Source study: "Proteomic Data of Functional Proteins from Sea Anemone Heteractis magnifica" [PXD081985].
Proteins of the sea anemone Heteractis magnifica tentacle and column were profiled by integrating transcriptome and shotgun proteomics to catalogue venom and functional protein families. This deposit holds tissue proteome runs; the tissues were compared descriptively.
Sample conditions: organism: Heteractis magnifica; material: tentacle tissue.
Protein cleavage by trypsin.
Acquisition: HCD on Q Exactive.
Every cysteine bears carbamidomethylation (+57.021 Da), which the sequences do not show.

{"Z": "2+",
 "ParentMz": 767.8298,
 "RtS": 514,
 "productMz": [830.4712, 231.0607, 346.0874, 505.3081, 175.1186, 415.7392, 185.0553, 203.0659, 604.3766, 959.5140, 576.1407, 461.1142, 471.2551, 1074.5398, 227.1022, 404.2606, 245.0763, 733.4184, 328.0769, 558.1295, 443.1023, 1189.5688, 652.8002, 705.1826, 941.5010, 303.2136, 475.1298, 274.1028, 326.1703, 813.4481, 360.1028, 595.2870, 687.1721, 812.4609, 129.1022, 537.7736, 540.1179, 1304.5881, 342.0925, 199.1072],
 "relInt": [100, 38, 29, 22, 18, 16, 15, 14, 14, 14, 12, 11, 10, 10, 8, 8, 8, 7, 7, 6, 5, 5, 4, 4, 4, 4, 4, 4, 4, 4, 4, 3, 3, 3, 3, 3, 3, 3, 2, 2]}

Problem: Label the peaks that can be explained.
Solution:
175.1186  y1
303.2136  y2
404.2606  y3
505.3081  y4
604.3766  y5
733.4184  y6
830.4712  y7
415.7392  y7^2
959.5140  y8
1074.5398  y9
537.7736  y9^2
1189.5688  y10
595.2870  y10^2
1304.5881  y11
652.8002  y11^2
231.0607  b2
346.0874  b3
461.1142  b4
576.1407  b5
705.1826  b6
812.4609  y7-H2O
813.4481  y7-NH3
941.5010  y8-H2O
471.2551  y8-H2O^2
328.0769  b3-H2O
443.1023  b4-H2O
558.1295  b5-H2O
687.1721  b6-H2O
203.0659  a2
199.1072  int(EP-CO)
227.1022  int(EP)
245.0763  int(DE)
326.1703  int(PEV)
342.0925  int(DDE-H2O)
360.1028  int(DDE)
475.1298  int(DDDE)

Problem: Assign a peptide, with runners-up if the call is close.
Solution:
* DDDDDEPEVTTKR (prob. 0.99)

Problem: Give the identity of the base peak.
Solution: The peak at m/z 830.4712 is the ion y7, which here means the last 7 residues (PEVTTKR), charge 1+.

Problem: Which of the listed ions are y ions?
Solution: y1, y2, y3, y4, y5, y6, y7, y8, y9, y10 and y11.

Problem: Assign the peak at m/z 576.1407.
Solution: What appears at m/z 576.1407 is b5, namely the first 5 residues (DDDDD), charge 1+.

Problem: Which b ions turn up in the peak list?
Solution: b2, b3, b4, b5 and b6.